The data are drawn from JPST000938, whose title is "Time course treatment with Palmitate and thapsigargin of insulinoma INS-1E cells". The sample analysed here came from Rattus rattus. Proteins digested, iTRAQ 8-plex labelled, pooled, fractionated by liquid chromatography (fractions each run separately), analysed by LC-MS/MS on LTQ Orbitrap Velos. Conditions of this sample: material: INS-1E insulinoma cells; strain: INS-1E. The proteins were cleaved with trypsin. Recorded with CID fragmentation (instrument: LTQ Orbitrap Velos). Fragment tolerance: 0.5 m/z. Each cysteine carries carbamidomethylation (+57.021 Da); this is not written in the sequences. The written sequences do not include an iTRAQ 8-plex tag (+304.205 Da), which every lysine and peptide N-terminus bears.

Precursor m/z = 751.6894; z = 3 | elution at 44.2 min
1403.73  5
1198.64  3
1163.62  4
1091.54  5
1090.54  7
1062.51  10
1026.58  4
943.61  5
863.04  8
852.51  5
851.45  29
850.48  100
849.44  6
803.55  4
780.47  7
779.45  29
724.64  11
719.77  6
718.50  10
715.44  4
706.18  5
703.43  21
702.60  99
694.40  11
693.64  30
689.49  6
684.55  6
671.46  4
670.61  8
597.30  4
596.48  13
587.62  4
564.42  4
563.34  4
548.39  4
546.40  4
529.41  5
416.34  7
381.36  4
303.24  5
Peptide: GSNTDAPDTM(ox)T(-h2o)GNCLLQR
Confidence in the match: favoured
Ion assignments:
303.24,y2
416.34,y3
529.41,y4
689.49,y5
803.55,y6
943.61,y8
1090.54,y9
596.48,y10²⁺
1403.73,y12
702.60,y12²⁺
563.34,b3
779.45,b5
850.48,b6
1062.51,b8
1163.62,b9
863.04,b14²⁺
693.64,y12-H2O²⁺
780.47,b5+i
851.45,b6+i
1091.54,y9+i